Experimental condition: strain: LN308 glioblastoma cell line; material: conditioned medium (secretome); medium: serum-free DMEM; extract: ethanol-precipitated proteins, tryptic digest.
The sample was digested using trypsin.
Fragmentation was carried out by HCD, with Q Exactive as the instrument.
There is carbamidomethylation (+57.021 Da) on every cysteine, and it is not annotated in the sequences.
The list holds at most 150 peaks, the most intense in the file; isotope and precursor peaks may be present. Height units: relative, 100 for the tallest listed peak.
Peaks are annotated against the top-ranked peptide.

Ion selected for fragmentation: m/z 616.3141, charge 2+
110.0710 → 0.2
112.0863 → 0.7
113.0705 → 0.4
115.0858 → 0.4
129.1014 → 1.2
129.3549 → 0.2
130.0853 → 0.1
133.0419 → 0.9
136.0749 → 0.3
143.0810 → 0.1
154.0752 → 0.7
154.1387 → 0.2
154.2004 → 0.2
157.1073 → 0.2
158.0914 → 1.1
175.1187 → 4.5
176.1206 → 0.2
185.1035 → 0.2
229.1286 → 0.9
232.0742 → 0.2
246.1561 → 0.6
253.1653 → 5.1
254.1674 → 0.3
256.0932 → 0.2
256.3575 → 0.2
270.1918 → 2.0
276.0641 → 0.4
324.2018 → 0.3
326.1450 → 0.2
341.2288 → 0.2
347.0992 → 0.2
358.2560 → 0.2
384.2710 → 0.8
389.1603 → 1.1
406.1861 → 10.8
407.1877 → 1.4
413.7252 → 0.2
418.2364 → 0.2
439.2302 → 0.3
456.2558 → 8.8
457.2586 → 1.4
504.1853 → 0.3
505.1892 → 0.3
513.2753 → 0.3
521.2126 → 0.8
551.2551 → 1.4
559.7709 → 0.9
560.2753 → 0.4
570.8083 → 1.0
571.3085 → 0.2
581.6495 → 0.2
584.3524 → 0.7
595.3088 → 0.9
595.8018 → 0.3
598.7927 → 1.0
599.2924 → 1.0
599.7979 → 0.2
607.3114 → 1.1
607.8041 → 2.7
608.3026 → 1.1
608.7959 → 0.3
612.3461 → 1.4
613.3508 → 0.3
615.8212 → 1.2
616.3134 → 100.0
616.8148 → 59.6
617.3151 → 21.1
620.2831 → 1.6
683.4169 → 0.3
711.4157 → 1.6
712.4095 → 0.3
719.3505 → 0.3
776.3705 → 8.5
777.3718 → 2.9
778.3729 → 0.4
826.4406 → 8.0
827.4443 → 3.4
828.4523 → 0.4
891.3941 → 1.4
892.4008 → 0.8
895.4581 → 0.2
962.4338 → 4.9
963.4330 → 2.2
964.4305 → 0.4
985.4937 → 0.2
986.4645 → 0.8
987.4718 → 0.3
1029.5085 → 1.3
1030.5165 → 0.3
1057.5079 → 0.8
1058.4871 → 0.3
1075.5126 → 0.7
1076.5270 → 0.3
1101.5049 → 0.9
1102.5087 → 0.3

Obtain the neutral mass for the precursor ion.
Evaluating 2 × (m/z − 1.00728) gives 1230.614 Da.

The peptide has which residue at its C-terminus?
Arginine, written R.

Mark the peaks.
y1: 175.1187
y2: 246.1561
y3: 406.1861
y4: 521.2126
y5: 620.2831
y6: 719.3505
y7: 776.3705
y8: 891.3941
y9: 962.4338
y10 2+: 559.7709
b2: 270.1918
b3: 341.2288
b4: 456.2558
b5: 513.2753
b6: 612.3461
b7: 711.4157
b8: 826.4406
b8 2+: 413.7252
b9: 986.4645
b10: 1057.5079
y1-H2O: 157.1073
y1-NH3: 158.0914
y2-NH3: 229.1286
y3-NH3: 389.1603
y4-NH3: 504.1853
y10-NH3: 1101.5049
y10-NH3 2+: 551.2551
b2-NH3: 253.1653
b3-NH3: 324.2018
b4-NH3: 439.2302
a6: 584.3524
a7: 683.4169
a10: 1029.5085
precursor-H2O 2+: 607.3114
precursor-NH3 2+: 607.8041
precursor 2+: 616.3134
int CA: 232.0742
int DC: 276.0641
int DCA: 347.0992
Imm-R-NH3: 112.0863
Imm-C(cam): 133.0419
y1 M+1: 176.1206
b2-NH3 M+1: 254.1674
y3 M+1: 407.1877
b4 M+1: 457.2586
y10 2+ M+1: 560.2753
precursor-NH3 2+ M+1: 608.3026
b6 M+1: 613.3508
precursor 2+ M+1: 616.8148
precursor 2+ M+2: 617.3151
y7 M+1: 777.3718
y7 M+2: 778.3729
b8 M+1: 827.4443
b8 M+2: 828.4523
y8 M+1: 892.4008
y9 M+1: 963.4330
y9 M+2: 964.4305
b9 M+1: 987.4718
a10 M+1: 1030.5165
y10-NH3 M+1: 1102.5087

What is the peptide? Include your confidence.
IRADGVVDCAR (99%)